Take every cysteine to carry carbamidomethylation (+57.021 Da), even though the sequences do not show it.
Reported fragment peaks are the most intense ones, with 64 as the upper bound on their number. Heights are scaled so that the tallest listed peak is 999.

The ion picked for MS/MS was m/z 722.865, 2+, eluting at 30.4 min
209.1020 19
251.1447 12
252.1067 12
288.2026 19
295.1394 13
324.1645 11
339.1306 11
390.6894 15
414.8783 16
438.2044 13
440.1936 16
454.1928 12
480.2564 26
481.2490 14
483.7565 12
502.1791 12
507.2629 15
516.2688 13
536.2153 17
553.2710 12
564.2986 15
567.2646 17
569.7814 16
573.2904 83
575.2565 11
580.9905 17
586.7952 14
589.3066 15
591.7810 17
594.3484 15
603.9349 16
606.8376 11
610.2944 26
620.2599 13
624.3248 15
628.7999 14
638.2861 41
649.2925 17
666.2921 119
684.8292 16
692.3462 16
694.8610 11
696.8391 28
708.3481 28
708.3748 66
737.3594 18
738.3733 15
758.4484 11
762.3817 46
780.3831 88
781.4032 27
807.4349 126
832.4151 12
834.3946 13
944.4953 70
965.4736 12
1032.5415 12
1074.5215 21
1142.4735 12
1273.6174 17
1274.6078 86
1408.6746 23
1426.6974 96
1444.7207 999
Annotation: y4 (480.26); y6 (708.37); y7 (807.43); y8 (944.50); y9++ (516.27); y10++ (573.29); y11 (1274.61); b6 (638.29); b7 (737.36); b9 (965.47); y9-H2O++ (507.26); y11-H2O++ (628.80); a6 (610.29); p (1444.72); int. SHV (324.16)
Proposed peptides:
* GLENSHVDIFASR 99%
Modifications: none
Theoretical neutral mass: 1443.7106 Da
Matched intensity: 61%
Observed mass: 1443.715 Da

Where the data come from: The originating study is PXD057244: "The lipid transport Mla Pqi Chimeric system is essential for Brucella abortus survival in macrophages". Derived from Brucella abortus. Recorded for this sample: material: cell lysate; extract: Strep-tag affinity pull-down of MpcA (MagStrep XT beads). The protease used was trypsin. Instrument of acquisition: timsTOF Pro.